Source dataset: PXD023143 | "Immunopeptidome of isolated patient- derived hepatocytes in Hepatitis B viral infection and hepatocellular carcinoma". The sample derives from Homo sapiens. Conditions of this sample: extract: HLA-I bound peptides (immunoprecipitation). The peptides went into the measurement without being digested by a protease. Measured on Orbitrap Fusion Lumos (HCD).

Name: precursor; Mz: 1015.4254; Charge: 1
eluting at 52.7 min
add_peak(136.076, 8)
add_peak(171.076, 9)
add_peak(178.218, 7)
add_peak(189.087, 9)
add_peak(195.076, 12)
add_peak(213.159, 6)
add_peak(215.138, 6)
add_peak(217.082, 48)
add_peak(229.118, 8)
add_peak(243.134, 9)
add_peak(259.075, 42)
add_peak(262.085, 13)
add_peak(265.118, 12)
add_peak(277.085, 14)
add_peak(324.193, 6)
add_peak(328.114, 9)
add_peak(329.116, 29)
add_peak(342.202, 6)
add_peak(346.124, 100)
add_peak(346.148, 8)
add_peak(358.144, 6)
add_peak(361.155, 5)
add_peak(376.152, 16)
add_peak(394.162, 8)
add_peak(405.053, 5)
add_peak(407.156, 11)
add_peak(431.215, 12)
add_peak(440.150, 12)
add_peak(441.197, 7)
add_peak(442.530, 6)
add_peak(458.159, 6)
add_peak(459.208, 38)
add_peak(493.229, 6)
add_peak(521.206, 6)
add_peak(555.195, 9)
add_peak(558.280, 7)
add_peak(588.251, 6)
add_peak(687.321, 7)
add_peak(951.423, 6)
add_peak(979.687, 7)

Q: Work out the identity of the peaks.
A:
m/z 329.12: y2 +M(ox)Y
m/z 458.16: y3 +E
m/z 217.08: b2 +SE
m/z 346.12: b3 +E
m/z 459.21: b4 +I
m/z 558.28: b5 +V
m/z 687.32: b6 +E
m/z 265.12: y2-CH4SO
m/z 394.16: y3-CH4SO
m/z 440.15: y3-H2O
m/z 493.23: y4-CH4SO
m/z 441.20: b4-H2O
m/z 189.09: a2
m/z 431.22: a4
m/z 951.42: prec-CH4SO
m/z 213.16: IV internal
m/z 215.14: EI-CO internal
m/z 229.12: VE internal
m/z 243.13: EI internal
m/z 259.08: EM(ox)-H2O internal
m/z 277.09: EM(ox) internal
m/z 324.19: EIV-H2O internal
m/z 342.20: EIV internal
m/z 358.14: VEM(ox)-H2O internal
m/z 376.15: VEM(ox) internal
m/z 136.08: imm. Y

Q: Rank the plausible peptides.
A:
  SEEIVEM(ox)Y | 99%

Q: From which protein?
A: Myosin-9 (MYH9, P35579), residues 131 to 138.